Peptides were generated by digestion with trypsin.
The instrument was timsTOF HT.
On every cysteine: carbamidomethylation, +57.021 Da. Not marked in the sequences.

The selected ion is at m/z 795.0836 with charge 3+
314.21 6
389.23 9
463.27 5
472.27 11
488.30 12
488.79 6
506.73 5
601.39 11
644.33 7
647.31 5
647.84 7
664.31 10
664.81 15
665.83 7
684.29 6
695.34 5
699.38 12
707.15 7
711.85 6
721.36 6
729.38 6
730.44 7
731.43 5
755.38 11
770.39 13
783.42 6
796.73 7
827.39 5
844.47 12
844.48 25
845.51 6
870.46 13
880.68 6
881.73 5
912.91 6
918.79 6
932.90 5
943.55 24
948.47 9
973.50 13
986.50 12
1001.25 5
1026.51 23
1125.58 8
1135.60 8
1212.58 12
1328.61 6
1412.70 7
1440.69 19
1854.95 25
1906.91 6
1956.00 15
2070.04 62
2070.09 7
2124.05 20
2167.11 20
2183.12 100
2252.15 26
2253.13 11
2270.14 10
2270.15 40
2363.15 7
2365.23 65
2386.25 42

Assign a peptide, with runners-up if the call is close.
LSINTDARDPEDIVNEIVEKL, near certain, 99%

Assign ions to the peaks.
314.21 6 b3
389.23 9 y3
463.27 5 y8-H2O(2+)
472.27 11 y8(2+)
488.30 12 y4
488.79 6 ?
506.73 5 ?
601.39 11 y5
644.33 7 b6
647.31 5 ?
647.84 7 ?
664.31 10 b12(2+)
664.81 15 ?
665.83 7 ?
684.29 6 ?
695.34 5 ?
699.38 12 y12(2+)
707.15 7 ?
711.85 6 b13-H2O(2+)
721.36 6 ?
729.38 6 ?
730.44 7 y6
731.43 5 ?
755.38 11 ?
770.39 13 b14(2+)
783.42 6 ?
796.73 7 ?
827.39 5 b15(2+)
844.47 12 ?
844.48 25 y7
845.51 6 ?
870.46 13 y15(2+)
880.68 6 ?
881.73 5 ?
912.91 6 ?
918.79 6 ?
932.90 5 ?
943.55 24 y8
948.47 9 b17(2+)
973.50 13 ?
986.50 12 b9
1001.25 5 ?
1026.51 23 y18-H2O(2+)
1125.58 8 ?
1135.60 8 y20(2+)
1212.58 12 b11
1328.61 6 ?
1412.70 7 a13
1440.69 19 b13
1854.95 25 y16
1906.91 6 ?
1956.00 15 y17
2070.04 62 y18
2070.09 7 ?
2124.05 20 b19
2167.11 20 ?
2183.12 100 y19
2252.15 26 b20
2253.13 11 y20-NH3
2270.14 10 ?
2270.15 40 y20
2363.15 7 ?
2365.23 65 ?
2386.25 42 ?

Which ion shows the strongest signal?
Ion: y19. m/z: 2183.12. Corresponds to the last 19 residues (INTDARDPEDIVNEIVEKL), charge 1+.